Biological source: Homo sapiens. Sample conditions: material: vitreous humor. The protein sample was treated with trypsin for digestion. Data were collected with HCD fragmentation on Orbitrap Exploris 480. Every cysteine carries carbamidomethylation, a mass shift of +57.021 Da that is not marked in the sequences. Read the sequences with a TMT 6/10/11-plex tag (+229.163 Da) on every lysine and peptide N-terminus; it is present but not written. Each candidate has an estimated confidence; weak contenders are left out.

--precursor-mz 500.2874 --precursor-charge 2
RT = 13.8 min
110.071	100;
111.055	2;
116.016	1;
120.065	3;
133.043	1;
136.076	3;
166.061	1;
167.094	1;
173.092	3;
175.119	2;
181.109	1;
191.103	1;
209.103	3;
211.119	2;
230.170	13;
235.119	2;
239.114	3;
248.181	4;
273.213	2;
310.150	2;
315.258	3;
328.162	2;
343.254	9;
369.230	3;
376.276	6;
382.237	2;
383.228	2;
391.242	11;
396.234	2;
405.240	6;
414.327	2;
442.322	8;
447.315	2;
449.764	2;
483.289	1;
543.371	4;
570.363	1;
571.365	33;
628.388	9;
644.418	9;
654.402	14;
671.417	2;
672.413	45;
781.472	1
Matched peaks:
y1 120.065
y2 191.103
y3 328.162
b1 343.254
b2 442.322
b3 571.365
b4 672.413
b5++ 405.240
y2-H2O 173.092
y3-H2O 310.150
b4-H2O 654.402
b5-H2O++ 396.234
a1 315.258
a2 414.327
a3 543.371
a4 644.418
int(HA-CO) 181.109
int(HA) 209.103
int(TH-CO) 211.119
int(TH) 239.114
imm. H 110.071
whole tag 230.170
Peptide call: LVETHAT
Probability correct: 0.98
Other candidates: n/a
Modified residues: only the fixed ones
Chemical formula: C41[13C]4H75N10[15N]O14
Monoisotopic mass: 998.5600 Da
Bond coverage: 6 of 6
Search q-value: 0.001
From protein: Amyloid beta precursor like protein 1 (APLP1, P51693)
Protein positions: 372-378
Precursor neutral mass: 998.560 Da
Specificity: one end was not made by the enzyme
Order not fixed by the main ion series: none